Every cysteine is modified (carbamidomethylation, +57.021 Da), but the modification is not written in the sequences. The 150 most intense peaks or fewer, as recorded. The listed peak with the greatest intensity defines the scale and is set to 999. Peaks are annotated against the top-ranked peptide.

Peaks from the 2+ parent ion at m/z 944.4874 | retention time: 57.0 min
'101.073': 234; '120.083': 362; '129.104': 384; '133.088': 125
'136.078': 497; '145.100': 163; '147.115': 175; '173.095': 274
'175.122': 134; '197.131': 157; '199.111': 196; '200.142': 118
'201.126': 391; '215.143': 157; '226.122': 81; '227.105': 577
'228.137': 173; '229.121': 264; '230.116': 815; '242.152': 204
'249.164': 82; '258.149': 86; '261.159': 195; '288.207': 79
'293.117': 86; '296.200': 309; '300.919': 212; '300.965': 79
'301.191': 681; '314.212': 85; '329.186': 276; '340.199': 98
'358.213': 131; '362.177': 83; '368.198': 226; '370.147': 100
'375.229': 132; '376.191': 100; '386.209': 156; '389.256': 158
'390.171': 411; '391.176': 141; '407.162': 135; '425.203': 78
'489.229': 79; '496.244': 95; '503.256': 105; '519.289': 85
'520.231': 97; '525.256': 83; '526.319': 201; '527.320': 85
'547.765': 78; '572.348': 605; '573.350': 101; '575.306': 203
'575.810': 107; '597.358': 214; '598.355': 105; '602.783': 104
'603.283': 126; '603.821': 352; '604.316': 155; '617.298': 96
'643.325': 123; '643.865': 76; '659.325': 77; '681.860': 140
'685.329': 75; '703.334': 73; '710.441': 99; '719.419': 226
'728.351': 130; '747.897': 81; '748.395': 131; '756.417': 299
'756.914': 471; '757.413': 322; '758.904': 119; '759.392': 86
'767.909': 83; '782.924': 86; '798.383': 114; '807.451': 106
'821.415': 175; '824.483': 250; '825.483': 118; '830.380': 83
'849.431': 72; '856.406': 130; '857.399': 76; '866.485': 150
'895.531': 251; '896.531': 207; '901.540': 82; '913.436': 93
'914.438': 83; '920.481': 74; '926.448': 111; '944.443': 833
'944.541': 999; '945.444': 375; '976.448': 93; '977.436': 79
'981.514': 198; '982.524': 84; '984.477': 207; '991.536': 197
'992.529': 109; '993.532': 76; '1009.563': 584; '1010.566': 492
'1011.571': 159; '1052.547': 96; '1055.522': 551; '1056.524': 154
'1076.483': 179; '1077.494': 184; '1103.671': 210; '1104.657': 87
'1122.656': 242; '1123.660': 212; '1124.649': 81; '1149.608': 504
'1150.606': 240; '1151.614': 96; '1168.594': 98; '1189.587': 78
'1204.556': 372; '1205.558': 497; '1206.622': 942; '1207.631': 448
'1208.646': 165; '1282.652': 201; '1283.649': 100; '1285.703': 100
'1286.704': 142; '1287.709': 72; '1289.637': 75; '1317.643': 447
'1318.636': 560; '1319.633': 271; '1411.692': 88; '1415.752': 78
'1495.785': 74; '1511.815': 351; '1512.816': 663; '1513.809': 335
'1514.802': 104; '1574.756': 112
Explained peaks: 147.115: y1+, 375.229: y3+, 821.415: y7+, 984.477: y8+, 1055.522: y9+, 1168.594: y10+, 1282.652: y11+, 1411.692: y12+, 1574.756: y13+, 215.143: b2+, 314.212: b3+, 129.104: y1-H2O+, 258.149: y2-H2O+, 920.481: y8-CH4SO+, 197.131: b2-H2O+, 296.200: b3-H2O+, 703.334: b6-NH3+, 136.078: Y immonium, 1056.524: y9+ iso1, 1283.649: y11+ iso1
ID: LTVYENIAYAM[Oxidation]EVVEK
Confidence in the match: 90%
Alternative assignments: none found
Elemental formula: C85H134N18O28S
Calculated mass: 1886.9336 Da
Precursor mass error: +14.1 ppm
Explained intensity: 12%
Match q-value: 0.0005
Measured neutral mass: 1886.960 Da
Residues whose order the peaks leave open: L1-T2, A10-V13, V14-E15

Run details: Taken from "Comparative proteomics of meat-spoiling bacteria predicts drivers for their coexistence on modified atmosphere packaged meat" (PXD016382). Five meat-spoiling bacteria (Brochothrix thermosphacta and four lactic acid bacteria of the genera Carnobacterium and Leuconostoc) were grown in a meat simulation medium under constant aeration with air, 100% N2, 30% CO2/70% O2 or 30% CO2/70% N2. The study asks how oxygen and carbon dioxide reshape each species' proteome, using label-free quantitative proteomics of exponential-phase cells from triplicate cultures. Sample conditions: material: bacterial cells; medium: meat simulation medium; time: exponential growth phase. The protease here was trypsin. Setup: Q Exactive HF-X, HCD.